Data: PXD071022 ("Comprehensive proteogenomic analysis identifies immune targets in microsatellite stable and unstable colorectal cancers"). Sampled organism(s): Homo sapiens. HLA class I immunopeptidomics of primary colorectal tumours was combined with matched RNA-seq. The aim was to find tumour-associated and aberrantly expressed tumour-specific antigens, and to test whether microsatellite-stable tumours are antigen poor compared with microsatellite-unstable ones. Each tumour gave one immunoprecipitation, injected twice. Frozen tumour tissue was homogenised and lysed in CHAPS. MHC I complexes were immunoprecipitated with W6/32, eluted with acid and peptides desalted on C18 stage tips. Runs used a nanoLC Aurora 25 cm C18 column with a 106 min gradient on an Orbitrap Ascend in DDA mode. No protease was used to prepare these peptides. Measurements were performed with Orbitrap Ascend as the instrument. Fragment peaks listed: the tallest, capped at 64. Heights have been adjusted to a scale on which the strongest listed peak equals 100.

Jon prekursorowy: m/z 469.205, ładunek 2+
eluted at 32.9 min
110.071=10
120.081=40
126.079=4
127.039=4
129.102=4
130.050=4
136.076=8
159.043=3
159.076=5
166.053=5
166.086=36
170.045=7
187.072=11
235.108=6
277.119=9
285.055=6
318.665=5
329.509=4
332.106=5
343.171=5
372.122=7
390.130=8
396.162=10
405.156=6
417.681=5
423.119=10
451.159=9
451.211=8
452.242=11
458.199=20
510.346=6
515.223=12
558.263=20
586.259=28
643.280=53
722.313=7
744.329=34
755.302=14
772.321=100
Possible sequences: {"RADDGAGEF": 0.99}
Bond coverage: 6 of 8
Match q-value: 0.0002
Protein: Laminin subunit alpha-5 (LAMA5, O15230)
Residues: 3582-3590
Species: Homo sapiens
Neutral mass: 936.395 Da
Order not fixed by the main ion series: R1-D3
Annotated peaks: 120.081 Imm-F, 159.076 int. AD-CO, 166.086 y1, 187.072 int. AD, 277.119 y2-H2O, 343.171 b3, 458.199 b4, 515.223 b5, 558.263 a6, 586.259 b6, 643.280 b7, 744.329 a8, 755.302 b8-NH3, 772.321 b8